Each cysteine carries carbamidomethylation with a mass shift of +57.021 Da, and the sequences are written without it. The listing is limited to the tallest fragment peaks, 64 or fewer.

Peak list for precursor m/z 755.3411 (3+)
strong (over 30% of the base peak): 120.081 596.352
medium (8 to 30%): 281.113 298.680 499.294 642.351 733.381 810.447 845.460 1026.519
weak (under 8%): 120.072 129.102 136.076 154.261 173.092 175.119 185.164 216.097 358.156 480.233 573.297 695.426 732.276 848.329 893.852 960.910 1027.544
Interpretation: NDQDSWDYTLSEDVPPVQR (confidence 0.90)
Modified residues: none | Elemental formula: C97H142N26O37 | Theoretical neutral mass: 2263.0029 Da | Explained intensity: 48% | Bond coverage: 6 of 18 | Precursor neutral mass: 2263.001 Da | Order taken from the database: N1-L10, S11-E12, P16-Q18
Fragment matches: 596.352 [y5+], 298.680 [y5++], 1026.519 [y9+], 810.447 [y7+], 499.294 [y4+], 136.076 [imm(Y)], 695.426 [y6+], 175.119 [y1+]

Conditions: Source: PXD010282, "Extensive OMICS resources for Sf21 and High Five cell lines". Organisms in this study: Spodoptera frugiperda and Trichoplusia ni. Experimental condition: strain: High Five; material: cells; extract: tryptic peptides, high pH reversed-phase prefractionated; method: MaxQuant Andromeda peak list, HCD FTMS. Digest: trypsin. Note that fragments of known charge are reported as if singly charged.